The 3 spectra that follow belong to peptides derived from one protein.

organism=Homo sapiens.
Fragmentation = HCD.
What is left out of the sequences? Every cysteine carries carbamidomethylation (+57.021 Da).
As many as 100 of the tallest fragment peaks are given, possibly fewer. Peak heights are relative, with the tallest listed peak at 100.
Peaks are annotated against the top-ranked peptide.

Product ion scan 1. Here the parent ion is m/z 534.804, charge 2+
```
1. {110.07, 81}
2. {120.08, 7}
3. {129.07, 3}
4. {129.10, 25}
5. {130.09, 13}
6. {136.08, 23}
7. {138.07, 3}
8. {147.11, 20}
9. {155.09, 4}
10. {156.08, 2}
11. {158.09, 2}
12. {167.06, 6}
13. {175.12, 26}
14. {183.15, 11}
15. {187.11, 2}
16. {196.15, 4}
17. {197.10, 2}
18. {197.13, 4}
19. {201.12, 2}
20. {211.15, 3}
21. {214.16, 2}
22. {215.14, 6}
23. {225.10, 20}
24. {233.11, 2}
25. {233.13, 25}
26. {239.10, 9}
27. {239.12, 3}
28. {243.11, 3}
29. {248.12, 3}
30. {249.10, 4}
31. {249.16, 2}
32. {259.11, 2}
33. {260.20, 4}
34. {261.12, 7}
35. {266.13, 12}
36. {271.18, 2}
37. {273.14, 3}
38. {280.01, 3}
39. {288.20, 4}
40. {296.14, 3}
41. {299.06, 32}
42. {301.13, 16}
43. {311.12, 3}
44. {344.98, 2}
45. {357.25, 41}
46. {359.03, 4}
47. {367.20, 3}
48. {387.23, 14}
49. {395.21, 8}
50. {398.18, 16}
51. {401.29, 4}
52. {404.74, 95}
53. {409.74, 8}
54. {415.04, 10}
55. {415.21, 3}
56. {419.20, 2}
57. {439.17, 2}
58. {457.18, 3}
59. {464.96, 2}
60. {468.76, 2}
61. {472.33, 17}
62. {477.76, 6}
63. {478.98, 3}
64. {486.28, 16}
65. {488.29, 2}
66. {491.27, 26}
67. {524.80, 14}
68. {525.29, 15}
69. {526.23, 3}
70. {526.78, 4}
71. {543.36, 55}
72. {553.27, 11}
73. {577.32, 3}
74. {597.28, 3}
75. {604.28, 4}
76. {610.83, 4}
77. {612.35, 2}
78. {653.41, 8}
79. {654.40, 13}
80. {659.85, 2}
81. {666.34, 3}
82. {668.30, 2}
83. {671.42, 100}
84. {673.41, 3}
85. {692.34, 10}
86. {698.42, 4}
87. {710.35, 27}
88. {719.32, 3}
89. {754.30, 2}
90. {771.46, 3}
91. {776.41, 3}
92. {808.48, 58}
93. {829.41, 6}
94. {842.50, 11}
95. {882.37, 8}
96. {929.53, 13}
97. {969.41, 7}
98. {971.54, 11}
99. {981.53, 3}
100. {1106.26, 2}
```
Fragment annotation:
175.12 y1
288.20 y2
401.29 y3
472.33 y4
543.36 y5
671.42 y6
808.48 y7
404.74 y7^2
971.54 y8
486.28 y8^2
261.12 b2
398.18 b3
597.28 b5
158.09 y1-NH3
271.18 y2-NH3
654.40 y6-NH3
477.76 y8-NH3^2
243.11 b2-H2O
233.13 a2
266.13 internal-HQ
273.14 internal-YH-CO
301.13 internal-YH
110.07 immonium H
136.08 immonium Y
Rank 1: PYHQAALLR
Confidence in the match: 0.99

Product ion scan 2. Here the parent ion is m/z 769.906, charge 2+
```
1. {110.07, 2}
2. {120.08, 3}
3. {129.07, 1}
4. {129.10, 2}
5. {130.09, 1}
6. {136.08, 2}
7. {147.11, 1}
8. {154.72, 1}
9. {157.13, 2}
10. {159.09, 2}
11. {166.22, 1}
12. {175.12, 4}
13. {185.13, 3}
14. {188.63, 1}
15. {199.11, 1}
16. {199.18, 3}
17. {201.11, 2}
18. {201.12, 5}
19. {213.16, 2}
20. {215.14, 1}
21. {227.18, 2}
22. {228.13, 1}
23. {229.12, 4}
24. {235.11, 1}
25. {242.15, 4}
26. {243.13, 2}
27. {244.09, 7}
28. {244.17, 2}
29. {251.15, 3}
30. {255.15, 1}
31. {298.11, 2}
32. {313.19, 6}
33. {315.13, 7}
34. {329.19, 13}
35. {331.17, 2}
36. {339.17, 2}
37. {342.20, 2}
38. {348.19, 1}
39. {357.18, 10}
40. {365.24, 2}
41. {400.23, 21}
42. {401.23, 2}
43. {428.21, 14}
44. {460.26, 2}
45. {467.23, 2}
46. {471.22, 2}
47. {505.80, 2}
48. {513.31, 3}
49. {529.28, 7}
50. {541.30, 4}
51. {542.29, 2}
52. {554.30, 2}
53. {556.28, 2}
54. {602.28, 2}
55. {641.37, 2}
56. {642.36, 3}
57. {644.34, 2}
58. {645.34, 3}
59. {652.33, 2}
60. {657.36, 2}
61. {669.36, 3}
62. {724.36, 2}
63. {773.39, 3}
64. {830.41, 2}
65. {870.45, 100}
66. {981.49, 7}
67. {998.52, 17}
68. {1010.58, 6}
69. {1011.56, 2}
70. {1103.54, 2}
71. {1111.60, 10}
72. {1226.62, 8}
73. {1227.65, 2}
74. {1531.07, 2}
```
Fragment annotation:
175.12 y1
329.19 y3
400.23 y4
529.28 y5
642.36 y6
870.45 y8
998.52 y9
1111.60 y10
1226.62 y11
185.13 b2
313.19 b3
428.21 b4
541.30 b5
669.36 b6
981.49 y9-NH3
652.33 b6-NH3
157.13 a2
513.31 a5
201.12 internal-DL-CO
215.14 internal-LE-CO
229.12 internal-DL
242.15 internal-LQ
243.13 internal-LE
244.09 internal-QD
315.13 internal-AQD
357.18 internal-QDL
Rank 1: IAQDLQPMLEAPGR
Confidence in the match: 0.99

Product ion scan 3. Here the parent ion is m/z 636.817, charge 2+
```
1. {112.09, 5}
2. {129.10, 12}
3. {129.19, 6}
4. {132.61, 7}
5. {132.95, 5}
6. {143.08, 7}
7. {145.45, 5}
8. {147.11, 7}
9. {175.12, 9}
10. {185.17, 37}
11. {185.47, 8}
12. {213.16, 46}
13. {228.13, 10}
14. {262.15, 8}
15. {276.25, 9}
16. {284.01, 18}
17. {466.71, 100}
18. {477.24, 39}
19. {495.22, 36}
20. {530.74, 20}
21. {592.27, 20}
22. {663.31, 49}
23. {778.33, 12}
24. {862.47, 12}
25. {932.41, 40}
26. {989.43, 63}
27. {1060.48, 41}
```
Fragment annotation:
175.12 y1
262.15 y2
477.24 y5
592.27 y6
663.31 y7
778.33 y8
932.41 y10
466.71 y10^2
989.43 y11
495.22 y11^2
1060.48 y12
530.74 y12^2
213.16 b2
185.17 a2
Rank 1: VLAGPGDADGASSR
Confidence in the match: 0.99

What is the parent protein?
Junctophilin-4 (JPH4, Q96JJ6).

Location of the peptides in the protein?
PYHQAALLR (148-156), VLAGPGDADGASSR (196-209), IAQDLQPMLEAPGR (412-425).

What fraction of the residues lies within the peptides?
37 of its 628 residues (6%).